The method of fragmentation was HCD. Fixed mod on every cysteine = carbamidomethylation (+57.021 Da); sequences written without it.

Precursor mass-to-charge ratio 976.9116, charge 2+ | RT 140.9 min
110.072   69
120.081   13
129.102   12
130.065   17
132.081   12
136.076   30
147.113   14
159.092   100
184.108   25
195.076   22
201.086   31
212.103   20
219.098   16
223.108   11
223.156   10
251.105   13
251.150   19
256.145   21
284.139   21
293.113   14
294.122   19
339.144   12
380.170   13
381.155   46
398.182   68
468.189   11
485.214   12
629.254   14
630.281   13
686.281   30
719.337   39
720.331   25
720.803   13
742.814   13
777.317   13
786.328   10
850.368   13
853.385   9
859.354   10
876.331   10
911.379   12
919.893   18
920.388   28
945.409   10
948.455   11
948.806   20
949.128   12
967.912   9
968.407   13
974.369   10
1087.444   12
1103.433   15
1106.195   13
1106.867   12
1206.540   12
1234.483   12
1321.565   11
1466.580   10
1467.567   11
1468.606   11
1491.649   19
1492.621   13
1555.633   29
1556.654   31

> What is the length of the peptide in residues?
The peptide is 16 residues long.

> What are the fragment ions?
110.07,Imm-H
136.08,Imm-Y
159.09,Imm-W
184.11,a2
195.08,b2-17
201.09,y2-18
212.10,b2
219.10,y2
223.16,internal-HI-28
251.15,internal-HI
256.15,internal-PW-28
284.14,internal-PW
293.11,internal-YE
380.17,b3-18
381.16,b3-17
398.18,b3
468.19,b4-17
485.21,b4
686.28,b11^2+
719.34,y6
742.81,b12^2+
777.32,b13-18^2+
786.33,b13^2+
850.37,y7
859.35,b14-17^2+
876.33,b7
911.38,y15-17^2+
919.89,y15^2+
920.39,y15^2+ iso1
967.91,prec-18^2+
968.41,prec-17^2+
1103.43,b9
1206.54,y10
1234.48,b10
1321.57,y11
1468.61,y12
1491.65,y13-64
1555.63,y13

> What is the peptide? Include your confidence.
NPWSM[Oxidation]DENLMHISYEA (98%)

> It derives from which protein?
Argininosuccinate synthase (ASS1, P00966), residues 177 to 192.

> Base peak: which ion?
It is Imm-W at m/z 159.092: the immonium ion of tryptophan.